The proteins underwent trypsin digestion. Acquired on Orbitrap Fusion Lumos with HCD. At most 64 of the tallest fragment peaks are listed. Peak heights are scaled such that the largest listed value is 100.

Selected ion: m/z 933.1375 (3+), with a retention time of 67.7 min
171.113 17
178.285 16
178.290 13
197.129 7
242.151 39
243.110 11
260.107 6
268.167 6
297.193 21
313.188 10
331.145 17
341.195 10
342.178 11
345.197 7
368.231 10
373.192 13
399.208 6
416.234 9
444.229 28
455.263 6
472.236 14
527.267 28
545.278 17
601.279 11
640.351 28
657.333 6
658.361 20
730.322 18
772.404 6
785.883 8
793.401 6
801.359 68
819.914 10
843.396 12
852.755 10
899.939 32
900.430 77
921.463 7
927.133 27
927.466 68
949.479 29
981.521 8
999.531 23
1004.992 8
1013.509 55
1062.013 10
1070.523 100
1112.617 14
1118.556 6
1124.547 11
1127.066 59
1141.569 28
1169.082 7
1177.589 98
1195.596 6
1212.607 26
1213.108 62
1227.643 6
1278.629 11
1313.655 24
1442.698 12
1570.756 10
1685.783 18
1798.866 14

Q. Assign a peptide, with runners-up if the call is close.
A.
* LGAMATINQVIDQETAQLVAEEMGHK [99%]

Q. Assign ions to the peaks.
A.
b2 171.113
b3 242.151
internal NQ 243.110
internal GAM 260.107
internal AQL 313.188
internal GAMA 331.145
y3 341.195
internal NQV 342.178
a4 345.197
b4 373.192
a5 416.234
b5 444.229
internal INQV 455.263
y4 472.236
b6-18 527.267
b6 545.278
y5 601.279
b7-18 640.351
y12(2+) 657.333
b7 658.361
y6 730.322
b8 772.404
y14(2+) 785.883
y7 801.359
y15(2+) 843.396
y23(3+) 852.755
y16(2+) 899.939
y8 900.430
precursor-18(3+) 927.133
precursor-17(3+) 927.466
y17(2+) 949.479
b10-18 981.521
b10 999.531
y18-17(2+) 1004.992
y9 1013.509
y19-17(2+) 1062.013
y19(2+) 1070.523
b11 1112.617
y20-17(2+) 1118.556
y10-17 1124.547
y20(2+) 1127.066
y10 1141.569
y21-17(2+) 1169.082
y21(2+) 1177.589
y11 1212.607
y22(2+) 1213.108
b12 1227.643
y23(2+) 1278.629
y12 1313.655
y13 1442.698
y14 1570.756
y15 1685.783
y16 1798.866